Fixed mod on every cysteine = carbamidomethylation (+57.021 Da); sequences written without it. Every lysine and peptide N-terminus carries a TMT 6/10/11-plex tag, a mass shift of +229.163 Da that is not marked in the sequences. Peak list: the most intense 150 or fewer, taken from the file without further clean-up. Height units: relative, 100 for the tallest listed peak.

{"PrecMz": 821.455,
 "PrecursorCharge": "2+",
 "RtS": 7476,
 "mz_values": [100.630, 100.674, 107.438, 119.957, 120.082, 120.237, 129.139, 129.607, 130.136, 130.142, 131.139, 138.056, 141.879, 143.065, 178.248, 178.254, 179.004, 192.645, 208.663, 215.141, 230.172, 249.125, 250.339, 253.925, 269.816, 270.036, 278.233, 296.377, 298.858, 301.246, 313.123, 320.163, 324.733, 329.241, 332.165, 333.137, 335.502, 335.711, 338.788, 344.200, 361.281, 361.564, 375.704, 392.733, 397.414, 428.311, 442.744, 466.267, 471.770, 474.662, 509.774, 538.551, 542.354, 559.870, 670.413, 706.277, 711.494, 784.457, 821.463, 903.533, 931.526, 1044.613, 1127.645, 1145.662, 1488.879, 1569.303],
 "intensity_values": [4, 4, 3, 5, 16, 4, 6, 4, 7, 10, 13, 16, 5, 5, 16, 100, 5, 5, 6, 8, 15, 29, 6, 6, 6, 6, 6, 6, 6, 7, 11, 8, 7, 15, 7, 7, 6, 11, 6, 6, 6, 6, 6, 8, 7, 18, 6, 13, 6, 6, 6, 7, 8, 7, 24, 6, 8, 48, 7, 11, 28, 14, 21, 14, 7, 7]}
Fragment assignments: {"313.123": "y_2 +M[Oxidation]F", "329.241": "b_1 +V", "428.311": "b_2 +V", "542.354": "b_3 +N", "670.413": "b_4 +Q", "784.457": "b_5 +N", "931.526": "b_6 +F", "1044.613": "b_7 +L", "1145.662": "b_8 +T", "249.125": "y_2-CH4SO", "320.163": "y_3-CH4SO", "1127.645": "b_8-H2O", "301.246": "a_1", "903.533": "a_6", "332.165": "internal LAM[Oxidation]", "120.082": "F immonium", "230.172": "intact tag", "129.139": "reporter", "130.136": "reporter", "130.142": "reporter", "131.139": "reporter"}
Proposed peptide: VVNQNFLTLAM[Oxidation]F
Confidence in the match: 0.99
Modified residues: oxidation on M11
Elemental formula: C73[13C]4H121N16[15N]O20S
Share of listed intensity explained: 46%
Taxon: Desulfitobacterium hafniense
Observed mass: 1640.895 Da

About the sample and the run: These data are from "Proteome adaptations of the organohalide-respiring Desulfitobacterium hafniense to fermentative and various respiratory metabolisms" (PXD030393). Organism: Desulfitobacterium hafniense DCB-2. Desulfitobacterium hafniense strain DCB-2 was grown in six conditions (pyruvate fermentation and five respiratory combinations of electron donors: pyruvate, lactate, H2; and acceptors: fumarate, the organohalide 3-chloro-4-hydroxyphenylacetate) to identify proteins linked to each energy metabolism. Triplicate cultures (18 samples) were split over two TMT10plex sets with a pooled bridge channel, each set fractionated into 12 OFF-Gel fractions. The enzyme used for digestion was trypsin. Mass spectrometer: Orbitrap Fusion Lumos. Fragmentation method: HCD.